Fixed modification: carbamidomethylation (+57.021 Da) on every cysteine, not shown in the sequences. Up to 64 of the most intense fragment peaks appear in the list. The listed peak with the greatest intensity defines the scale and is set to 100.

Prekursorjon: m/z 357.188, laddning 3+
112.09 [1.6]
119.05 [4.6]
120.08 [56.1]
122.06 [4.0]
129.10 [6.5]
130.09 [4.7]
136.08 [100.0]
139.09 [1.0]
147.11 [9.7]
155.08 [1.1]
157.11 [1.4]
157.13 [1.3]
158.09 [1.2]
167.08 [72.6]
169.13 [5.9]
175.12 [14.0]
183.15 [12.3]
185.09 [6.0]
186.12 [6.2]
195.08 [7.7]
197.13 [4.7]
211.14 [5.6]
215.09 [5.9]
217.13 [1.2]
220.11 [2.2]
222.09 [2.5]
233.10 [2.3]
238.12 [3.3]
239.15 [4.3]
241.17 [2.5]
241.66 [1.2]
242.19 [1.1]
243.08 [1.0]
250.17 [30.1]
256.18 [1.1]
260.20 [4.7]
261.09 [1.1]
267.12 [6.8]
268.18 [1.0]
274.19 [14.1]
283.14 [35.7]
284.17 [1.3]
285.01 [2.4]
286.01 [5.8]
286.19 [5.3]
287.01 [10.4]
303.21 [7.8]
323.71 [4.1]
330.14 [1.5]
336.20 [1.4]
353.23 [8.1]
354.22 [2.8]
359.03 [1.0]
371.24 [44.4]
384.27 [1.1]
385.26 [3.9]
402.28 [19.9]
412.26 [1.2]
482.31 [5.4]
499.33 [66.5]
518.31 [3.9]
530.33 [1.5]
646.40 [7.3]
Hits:
1. EMYFPVRK, near certain
Elemental formula: C50H76N12O12S
Matched intensity: 54%
Cleavages seen: 6 of 7
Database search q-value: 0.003
Stretches of unproven order: E1-M2
Marked peaks: 147.11 [y1], 303.21 [y2], 402.28 [y3], 499.33 [y4], 250.17 [y4++], 646.40 [y5], 323.71 [y5++], 261.09 [b2], 129.10 [y1-H2O], 130.09 [y1-NH3], 286.19 [y2-NH3], 384.27 [y3-H2O], 385.26 [y3-NH3], 482.31 [y4-NH3], 241.66 [y4-NH3++], 243.08 [b2-H2O], 233.10 [a2], 169.13 [int(PV-CO)], 197.13 [int(PV)], 256.18 [int(VR)], 353.23 [int(PVR)], 112.09 [R-NH3 immonium], 120.08 [F immonium], 136.08 [Y immonium]

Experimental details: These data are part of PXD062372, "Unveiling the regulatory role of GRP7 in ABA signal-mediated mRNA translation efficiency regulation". The origin of the sample is Arabidopsis thaliana. Sample details: material: seedlings, 3 days old; strain: Col-0; genotype: pACTIN2::FLAG-eL18y transgenic; extract: anti-FLAG immunoprecipitate; method: in-gel digest, nanoLC-MS/MS Q Exactive. The sample was digested using trypsin. MS/MS fragmentation: HCD.